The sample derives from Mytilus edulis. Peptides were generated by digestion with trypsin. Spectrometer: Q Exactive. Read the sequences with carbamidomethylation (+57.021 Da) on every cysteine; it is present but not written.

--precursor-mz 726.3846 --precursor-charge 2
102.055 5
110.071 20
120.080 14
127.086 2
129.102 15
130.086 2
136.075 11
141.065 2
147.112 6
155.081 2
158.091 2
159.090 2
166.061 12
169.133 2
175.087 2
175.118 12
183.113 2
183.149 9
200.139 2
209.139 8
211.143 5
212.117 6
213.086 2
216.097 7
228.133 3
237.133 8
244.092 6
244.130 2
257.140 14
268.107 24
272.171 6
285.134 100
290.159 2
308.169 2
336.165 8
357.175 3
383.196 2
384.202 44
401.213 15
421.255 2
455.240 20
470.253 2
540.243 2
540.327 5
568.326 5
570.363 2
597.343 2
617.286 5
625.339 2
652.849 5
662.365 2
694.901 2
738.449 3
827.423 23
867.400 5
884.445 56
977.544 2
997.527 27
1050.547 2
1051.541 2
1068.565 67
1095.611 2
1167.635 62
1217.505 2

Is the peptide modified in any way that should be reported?
Negative.

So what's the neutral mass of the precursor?
Computed: 1450.755 Da. Method: (m/z − 1.00728) × 2.

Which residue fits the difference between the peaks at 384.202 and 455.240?
The difference is 71.038, which corresponds to alanine (A), residue mass 71.037.

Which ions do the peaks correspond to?
102.06	imm. E
110.07	imm. H
120.08	imm. F
127.09	int. GP-CO
155.08	int. GP
158.09	y1-NH3+
175.12	y1+
183.15	int. PI-CO
209.14	int. HV-CO
211.14	int. PI
237.13	int. HV
257.14	a2+
285.13	b2+
308.17	int. HVA
357.18	y6-NH3++
384.20	b3+
401.21	y3+
421.26	int. HVAI
455.24	b4+
540.33	a5+
568.33	b5+
617.29	y5+
625.34	b6+
652.85	y12++
827.42	y7+
884.45	y8+
997.53	y9+
1050.55	y10-H2O+
1051.54	y10-H2O+ isotope
1068.57	y10+
1167.64	y11+

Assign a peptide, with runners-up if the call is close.
FHVAIGPISEPER, very high

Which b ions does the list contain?
b2, b3, b4, b5 and b6.